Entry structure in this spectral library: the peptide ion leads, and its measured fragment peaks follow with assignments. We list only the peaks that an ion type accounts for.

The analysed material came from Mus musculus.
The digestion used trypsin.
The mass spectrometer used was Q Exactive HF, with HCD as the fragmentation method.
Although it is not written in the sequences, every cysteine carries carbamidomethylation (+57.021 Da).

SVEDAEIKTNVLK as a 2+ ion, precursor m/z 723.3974
102.06 89 E immonium
129.10 262 y1-H2O
130.09 168 y1-NH3
147.11 326 y1
159.11 999 a2
187.11 518 b2
242.19 46 y2-H2O
245.08 50 internal-ED
260.20 214 y2
315.17 48 internal-TNV
316.11 62 internal-EDA
431.18 95 b4
443.26 59 internal-KTNV
473.31 47 y4
484.20 62 b5-H2O
502.21 45 b5
556.35 123 y5-H2O
574.36 186 y5
613.25 61 b6-H2O
630.35 71 y11 2+
702.45 226 y6
815.54 167 y7
944.58 163 y8
1015.62 130 y9
1087.52 52 b10
1130.64 149 y10
1186.60 75 b11
1259.68 203 y11
Reliability: 0.99